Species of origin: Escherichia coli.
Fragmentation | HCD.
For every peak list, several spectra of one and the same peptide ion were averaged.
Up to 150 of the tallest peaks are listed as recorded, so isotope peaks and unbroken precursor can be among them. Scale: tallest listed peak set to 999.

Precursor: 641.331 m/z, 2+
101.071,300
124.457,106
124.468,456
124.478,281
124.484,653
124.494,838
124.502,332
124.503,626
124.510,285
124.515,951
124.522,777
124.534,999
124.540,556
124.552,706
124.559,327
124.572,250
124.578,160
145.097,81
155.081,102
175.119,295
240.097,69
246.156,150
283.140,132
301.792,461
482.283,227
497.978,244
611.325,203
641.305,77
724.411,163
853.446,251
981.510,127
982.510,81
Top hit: ATQQEIEHVAR (99%)
Modifications: none; Calculated mass: 1280.6473 Da; Intensity explained: 19%; Cleavages seen: 7 of 10; Protein match: Multidrug resistance-like ATP-binding protein MdlA (mdlA, P77265); Protein's organism: Escherichia coli
Explained peaks:
immonium Q 101.07
y1 175.12
y7 853.45
y4 482.28
y5 611.33
y6 724.41
y2 246.16
b3-H2O 283.14
y8 981.51
b2-H2O 155.08
y8 13C 982.51
a2 145.10